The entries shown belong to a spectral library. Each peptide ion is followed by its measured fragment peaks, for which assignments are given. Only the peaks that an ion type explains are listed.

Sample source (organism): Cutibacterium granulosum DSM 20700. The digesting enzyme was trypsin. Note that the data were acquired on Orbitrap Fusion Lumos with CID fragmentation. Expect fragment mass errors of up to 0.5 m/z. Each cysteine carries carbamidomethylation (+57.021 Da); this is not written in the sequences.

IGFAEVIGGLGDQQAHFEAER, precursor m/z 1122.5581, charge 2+
375.20 <0.20> = y3; 486.30 <0.11> = y4-H2O; 500.29 <0.15> = b5-H2O; 504.32 <0.31> = y4; 617.39 <0.35> = b6; 618.40 <0.14> = b6 M+1
651.32 <0.41> = y5; 652.31 <0.13> = y5 M+1; 730.48 <0.22> = b7; 788.37 <0.53> = y6; 789.46 <0.27> = y6 M+1; 844.52 <0.12> = b9
859.47 <0.37> = y7; 860.36 <0.21> = y7 M+1; 939.60 <0.11> = b10-H2O; 987.50 <0.16> = y8; 1097.57 <0.14> = y9-H2O; 1098.59 <0.55> = y9-NH3
1099.57 <0.38> = y9-NH3 M+1; 1113.84 <0.14> = parent-H2O++; 1115.64 <0.21> = y9; 1230.76 <0.22> = y10; 1231.65 <0.12> = y10 M+1; 1287.65 <0.73> = y11
1288.65 <0.70> = y11 M+1; 1385.96 <0.10> = b14; 1457.74 <0.59> = y13; 1458.72 <0.54> = y13 M+1; 1514.83 <1.00> = y14; 1593.93 <0.16> = b16
1627.88 <0.38> = y15
ID confidence: 99%

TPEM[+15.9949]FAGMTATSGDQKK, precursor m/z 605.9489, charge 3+
199.10 <0.19> = b2; 382.39 <0.24> = y7++; 475.21 <0.18> = b4; 491.75 <0.24> = b9++; 518.51 <0.34> = y4 or b10-H2O++; 562.24 <0.21> = y11++
568.99 <0.20> = b11-H2O++; 572.52 <0.80> = y16+++; 575.32 <0.72> = y5; 662.35 <0.53> = y6; 663.37 <0.19> = y6 M+1; 671.56 <0.55> = y13++
745.10 <0.38> = y14++; 750.32 <0.26> = b7; 763.45 <1.00> = y7; 764.42 <0.45> = y7 M+1; 809.74 <0.98> = y15++; 834.43 <0.40> = y8
881.40 <0.38> = b8
ID confidence: 98%

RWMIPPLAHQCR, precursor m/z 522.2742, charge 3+
175.08 <0.04> = y1; 300.76 <0.19> = y4++; 335.23 <0.12> = y2; 336.20 <0.14> = y5++; 342.81 <0.40> = b5++; 391.31 <0.14> = b6++
441.50 <0.09> = y7++; 463.24 <0.39> = y3; 464.26 <0.07> = y3 M+1; 483.40 <0.04> = b8++; 489.96 <0.46> = y8++; 516.56 <0.09> = parent-H2O+++
552.05 <0.07> = b9++; 559.36 <0.07> = a4; 587.34 <1.00> = b4; 588.35 <0.28> = b4 M+1; 600.34 <0.55> = y4; 601.35 <0.12> = y4 M+1
616.06 <0.05> = b10++; 671.37 <0.53> = y5; 672.47 <0.22> = y5 M+1; 704.96 <0.07> = y11++; 784.43 <0.13> = y6; 881.50 <0.19> = y7
882.47 <0.06> = y7 M+1; 894.53 <0.10> = b7; 895.51 <0.07> = b7 M+1; 965.63 <0.16> = b8; 966.59 <0.11> = b8 M+1; 978.58 <0.06> = y8
ID confidence: 99%

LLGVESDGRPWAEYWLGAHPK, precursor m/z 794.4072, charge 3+
284.22 <0.18> = b3; 355.21 <0.28> = a4; 381.18 <0.09> = y3; 509.34 <0.55> = y5; 510.23 <0.19> = y5 M+1; 622.38 <0.37> = y6
714.32 <0.11> = b7; 808.43 <0.30> = y7; 809.56 <0.09> = y7 M+1; 834.71 <0.33> = y14++; 927.46 <0.15> = b9; 935.69 <0.43> = y16++
971.65 <0.12> = y8; 1000.32 <1.00> = y17++; 1070.03 <0.49> = b19++; 1077.99 <0.71> = y19++; 1100.58 <0.16> = y9; 1101.56 <0.12> = y9 M+1
ID confidence: 99%